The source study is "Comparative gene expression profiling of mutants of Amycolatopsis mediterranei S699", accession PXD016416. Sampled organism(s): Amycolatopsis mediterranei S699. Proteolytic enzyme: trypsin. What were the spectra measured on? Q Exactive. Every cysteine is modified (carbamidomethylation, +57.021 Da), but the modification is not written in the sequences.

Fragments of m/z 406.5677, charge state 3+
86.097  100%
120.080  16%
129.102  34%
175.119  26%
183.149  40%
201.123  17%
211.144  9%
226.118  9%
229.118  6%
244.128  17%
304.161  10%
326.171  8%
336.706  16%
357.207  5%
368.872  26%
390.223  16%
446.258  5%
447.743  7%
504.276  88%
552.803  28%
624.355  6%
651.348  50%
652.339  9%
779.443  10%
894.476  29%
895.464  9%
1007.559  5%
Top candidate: LPLDKFVTER 99%
Cleavages seen: 8 of 9
Residues whose order the peaks leave open: V7-T8
Marked peaks:
- 86.097: imm L/I
- 504.276: y4
- 651.348: y5
- 183.149: a2
- 894.476: y7
- 552.803: y9 2+
- 175.119: y1
- 368.872: y9 3+
- 201.123: int VT
- 244.128: y4-NH3 2+
- 120.080: imm F
- 390.223: y6 2+
- 304.161: y2
- 779.443: y6
- 211.144: b2
- 326.171: y5 2+
- 447.743: y7 2+
- 229.118: int LD
- 1007.559: y8